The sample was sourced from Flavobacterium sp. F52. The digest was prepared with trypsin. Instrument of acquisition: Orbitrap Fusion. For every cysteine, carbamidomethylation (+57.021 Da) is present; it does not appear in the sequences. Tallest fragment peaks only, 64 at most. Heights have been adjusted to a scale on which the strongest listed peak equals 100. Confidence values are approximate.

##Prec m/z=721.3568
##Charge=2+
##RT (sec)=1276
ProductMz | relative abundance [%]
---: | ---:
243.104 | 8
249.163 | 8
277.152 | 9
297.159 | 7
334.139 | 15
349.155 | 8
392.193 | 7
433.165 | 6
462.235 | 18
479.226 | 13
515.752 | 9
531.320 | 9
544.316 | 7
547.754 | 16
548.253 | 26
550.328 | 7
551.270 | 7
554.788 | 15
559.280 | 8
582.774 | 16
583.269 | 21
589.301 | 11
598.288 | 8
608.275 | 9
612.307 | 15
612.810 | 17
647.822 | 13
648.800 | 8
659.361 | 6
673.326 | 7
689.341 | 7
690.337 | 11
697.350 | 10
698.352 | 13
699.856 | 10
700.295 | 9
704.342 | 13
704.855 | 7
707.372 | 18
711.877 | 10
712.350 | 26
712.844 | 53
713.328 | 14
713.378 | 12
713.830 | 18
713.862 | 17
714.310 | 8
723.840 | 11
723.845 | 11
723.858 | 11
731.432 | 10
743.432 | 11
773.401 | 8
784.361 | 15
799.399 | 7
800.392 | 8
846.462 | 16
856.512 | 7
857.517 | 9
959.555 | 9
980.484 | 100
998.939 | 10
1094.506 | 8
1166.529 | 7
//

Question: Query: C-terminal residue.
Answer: Lysine (K)

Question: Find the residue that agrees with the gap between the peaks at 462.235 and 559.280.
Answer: The gap is 97.045, which matches proline (P), residue mass 97.053.

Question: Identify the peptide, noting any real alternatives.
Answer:
  FADKPVGTFSGGMK (99%)

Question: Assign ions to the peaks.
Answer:
- b3, 334.139
- y4, 392.193
- b4, 462.235
- y5, 479.226
- y11^2, 554.788
- b5, 559.280
- b12^2, 582.774
- y6-H2O, 608.275
- y12^2, 612.307
- y12^2+i, 612.810
- y13^2, 647.822
- b7-H2O, 697.350
- b7-NH3, 698.352
- precursor-H2O^2, 712.350
- precursor-NH3^2, 712.844
- y8, 784.361
- b8-NH3, 799.399
- y10, 980.484

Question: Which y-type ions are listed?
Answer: y4, y5, y8, y10, y11, y12 and y13.